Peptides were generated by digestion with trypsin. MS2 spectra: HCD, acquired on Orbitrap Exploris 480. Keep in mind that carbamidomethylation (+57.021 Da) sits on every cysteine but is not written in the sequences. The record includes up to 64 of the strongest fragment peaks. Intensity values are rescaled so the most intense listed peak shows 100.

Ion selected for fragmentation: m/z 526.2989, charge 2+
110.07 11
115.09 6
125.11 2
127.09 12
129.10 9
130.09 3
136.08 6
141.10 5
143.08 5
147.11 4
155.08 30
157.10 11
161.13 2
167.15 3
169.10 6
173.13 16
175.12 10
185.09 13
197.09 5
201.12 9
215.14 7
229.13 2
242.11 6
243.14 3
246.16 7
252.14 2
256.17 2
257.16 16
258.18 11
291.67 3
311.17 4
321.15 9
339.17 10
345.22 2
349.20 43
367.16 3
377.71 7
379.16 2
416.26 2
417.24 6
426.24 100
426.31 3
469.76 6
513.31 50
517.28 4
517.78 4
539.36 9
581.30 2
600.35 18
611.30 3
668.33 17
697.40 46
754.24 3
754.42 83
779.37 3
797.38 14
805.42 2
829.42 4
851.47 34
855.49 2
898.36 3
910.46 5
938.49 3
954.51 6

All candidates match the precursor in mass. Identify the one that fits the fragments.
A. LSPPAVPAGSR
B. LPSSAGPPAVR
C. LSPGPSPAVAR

Answer: C
The b and y ion matches total 8 for A, 6 for B and 15 for C.

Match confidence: near certain, 99%
Fragment ions: 127.09 -> internal-PG-CO, 141.10 -> internal-PA-CO, 155.08 -> internal-PG, 157.10 -> internal-SP-CO, 169.10 -> internal-PA, 173.13 -> a2, 175.12 -> y1, 185.09 -> internal-SP, 201.12 -> b2, 229.13 -> y2-NH3, 242.11 -> internal-SPG, 246.16 -> y2, 252.14 -> internal-PGP, 257.16 -> y5^2+, 291.67 -> y6-H2O^2+, 339.17 -> internal-SPGP, 345.22 -> y3, 349.20 -> y7^2+, 377.71 -> y8^2+, 416.26 -> y4, 417.24 -> y9-H2O^2+, 426.24 -> y9^2+, 469.76 -> y10^2+, 513.31 -> y5, 517.78 -> parent-NH3^2+, 600.35 -> y6, 697.40 -> y7, 754.42 -> y8, 851.47 -> y9